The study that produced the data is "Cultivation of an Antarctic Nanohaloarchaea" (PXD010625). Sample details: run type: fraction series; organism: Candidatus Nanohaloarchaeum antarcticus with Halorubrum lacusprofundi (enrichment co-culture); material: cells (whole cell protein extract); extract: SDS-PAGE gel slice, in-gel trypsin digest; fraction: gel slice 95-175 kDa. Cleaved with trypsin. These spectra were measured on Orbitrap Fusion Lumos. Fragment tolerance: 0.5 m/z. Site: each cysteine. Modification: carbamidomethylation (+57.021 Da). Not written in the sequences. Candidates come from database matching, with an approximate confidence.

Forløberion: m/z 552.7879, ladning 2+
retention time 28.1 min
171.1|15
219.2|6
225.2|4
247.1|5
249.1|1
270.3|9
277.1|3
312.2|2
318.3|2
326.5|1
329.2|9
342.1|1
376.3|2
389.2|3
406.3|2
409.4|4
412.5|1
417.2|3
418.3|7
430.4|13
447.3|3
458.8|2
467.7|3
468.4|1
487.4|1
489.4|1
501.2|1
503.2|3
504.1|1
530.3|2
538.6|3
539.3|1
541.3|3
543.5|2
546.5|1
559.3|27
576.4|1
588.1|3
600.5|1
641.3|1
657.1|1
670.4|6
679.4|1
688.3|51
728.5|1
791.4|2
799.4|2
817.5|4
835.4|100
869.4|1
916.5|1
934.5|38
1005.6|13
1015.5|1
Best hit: VAVFEETPGR, probability 99%
Calculated mass: 1103.5611 Da
Explained intensity: 82%
Bond coverage: 7 of 9
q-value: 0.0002
Annotated peaks: 329.2 = y(3), 430.4 = y(4), 559.3 = y(5), 688.3 = y(6), 835.4 = y(7), 418.3 = y(7)++, 934.5 = y(8), 1005.6 = y(9), 503.2 = y(9)++, 171.1 = b(2), 270.3 = b(3), 417.2 = b(4), 312.2 = y(3)-NH3, 541.3 = y(5)-H2O, 670.4 = y(6)-H2O, 817.5 = y(7)-H2O, 409.4 = y(7)-H2O++, 458.8 = y(8)-H2O++, 389.2 = a(4)